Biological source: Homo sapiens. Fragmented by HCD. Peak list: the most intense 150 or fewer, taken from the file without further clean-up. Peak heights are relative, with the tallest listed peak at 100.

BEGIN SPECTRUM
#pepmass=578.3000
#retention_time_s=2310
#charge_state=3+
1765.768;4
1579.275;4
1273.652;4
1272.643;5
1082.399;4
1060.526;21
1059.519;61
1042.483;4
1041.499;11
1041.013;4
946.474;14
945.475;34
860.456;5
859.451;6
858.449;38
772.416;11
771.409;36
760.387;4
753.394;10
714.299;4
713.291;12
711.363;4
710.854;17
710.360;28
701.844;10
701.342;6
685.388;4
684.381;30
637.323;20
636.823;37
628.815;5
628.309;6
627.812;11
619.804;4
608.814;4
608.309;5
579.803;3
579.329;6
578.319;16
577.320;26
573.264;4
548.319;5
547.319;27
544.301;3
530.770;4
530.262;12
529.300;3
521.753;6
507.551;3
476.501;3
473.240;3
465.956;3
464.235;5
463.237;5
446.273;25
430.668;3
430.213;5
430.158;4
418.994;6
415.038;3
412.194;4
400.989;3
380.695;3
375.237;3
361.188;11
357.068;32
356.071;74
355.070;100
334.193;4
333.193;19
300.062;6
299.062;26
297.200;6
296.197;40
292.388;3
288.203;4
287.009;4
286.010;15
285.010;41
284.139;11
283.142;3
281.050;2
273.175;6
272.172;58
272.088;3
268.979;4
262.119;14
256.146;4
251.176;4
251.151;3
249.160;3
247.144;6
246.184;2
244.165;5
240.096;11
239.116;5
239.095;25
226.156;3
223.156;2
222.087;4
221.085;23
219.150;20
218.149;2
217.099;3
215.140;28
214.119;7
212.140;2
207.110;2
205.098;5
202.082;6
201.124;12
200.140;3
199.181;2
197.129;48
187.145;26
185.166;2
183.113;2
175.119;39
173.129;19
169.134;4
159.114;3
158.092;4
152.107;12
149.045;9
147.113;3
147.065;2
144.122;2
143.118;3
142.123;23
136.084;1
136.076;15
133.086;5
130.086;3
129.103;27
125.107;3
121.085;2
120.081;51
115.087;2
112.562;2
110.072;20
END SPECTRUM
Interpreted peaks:
* 175.119 = y1
* 288.203 = y2
* 446.273 = y4
* 547.319 = y5
* 684.381 = y6
* 771.409 = y7
* 858.449 = y8
* 945.475 = y9
* 473.240 = y9++
* 1059.519 = y10
* 530.262 = y10++
* 608.309 = y12++
* 1272.643 = y13
* 636.823 = y13++
* 710.360 = y14++
* 215.140 = b2
* 158.092 = y1-NH3
* 753.394 = y7-H2O
* 464.235 = y9-H2O++
* 1041.499 = y10-H2O
* 1042.483 = y10-NH3
* 521.753 = y10-NH3++
* 627.812 = y13-H2O++
* 701.342 = y14-H2O++
* 701.844 = y14-NH3++
* 197.129 = b2-H2O
* 296.197 = b3-H2O
* 187.145 = a2
* 173.129 = int TV-CO
* 183.113 = int TV-H2O
* 201.124 = int TV
* 202.082 = int NS
* 205.098 = int FG
* 214.119 = int VN
* 219.150 = int VF-CO
* 239.116 = int HT
* 247.144 = int VF
* 262.119 = int FGG
* 361.188 = int VFGG
* 110.072 = Imm-H
* 120.081 = Imm-F
* 121.085 = Imm-F isotope
* 297.200 = b3-H2O isotope
* 548.319 = y5 isotope
* 608.814 = y12++ isotope
* 628.309 = y13-H2O++ isotope
* 628.815 = y13-H2O++ 2nd isotope
* 637.323 = y13++ isotope
* 685.388 = y6 isotope
* 772.416 = y7 isotope
* 859.451 = y8 isotope
* 860.456 = y8 2nd isotope
* 946.474 = y9 isotope
* 1060.526 = y10 isotope
* 1273.652 = y13 isotope
Shortlist: {"LTVFGGVNSSSHTGTLR": 0.90}
Modifications: none; Molecular formula: C74H121N23O25; Calculated mass: 1731.8904 Da; Matched intensity: 52%; Bonds covered: 13 of 16; Protein's organism: Homo sapiens; Precursor neutral mass: 1731.878 Da; Order taken from the database: L1-T2, G6-V7, G14-T15